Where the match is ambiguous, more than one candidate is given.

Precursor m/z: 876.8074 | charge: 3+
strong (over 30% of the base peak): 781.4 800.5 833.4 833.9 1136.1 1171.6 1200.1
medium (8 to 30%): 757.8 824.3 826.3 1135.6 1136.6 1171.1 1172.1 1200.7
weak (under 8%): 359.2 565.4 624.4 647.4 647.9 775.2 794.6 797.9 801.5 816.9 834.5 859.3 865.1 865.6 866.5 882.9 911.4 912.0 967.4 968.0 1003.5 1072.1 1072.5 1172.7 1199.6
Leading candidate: (+304.21)-LFPGDIAQFADGGGLGLAHGAAGVL
Conf.: 90%
Calculated monoisotopic mass: 2627.4032 Da; Error: -1.1 ppm; Intensity explained: 19%; Taxon: Streptomyces formicae
Matched peaks:
m/z 359.2: y4+
m/z 565.4: b2+
m/z 624.4: y7+
m/z 816.9: b14-H2O++
m/z 826.3: b14++
m/z 865.6: y10+
m/z 1136.1: b21++
m/z 1171.1: b22++
m/z 1200.1: b23++

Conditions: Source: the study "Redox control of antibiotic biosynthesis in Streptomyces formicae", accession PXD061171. Derived from Streptomyces formicae. Conditions of this sample: material: whole-cell biomass; medium: SFM agar; time: 5 days growth. Proteins were proteolysed with trypsin. The mass spectrometer used was Orbitrap Eclipse, with CID as the fragmentation method. Fragment tolerance: 0.5 m/z.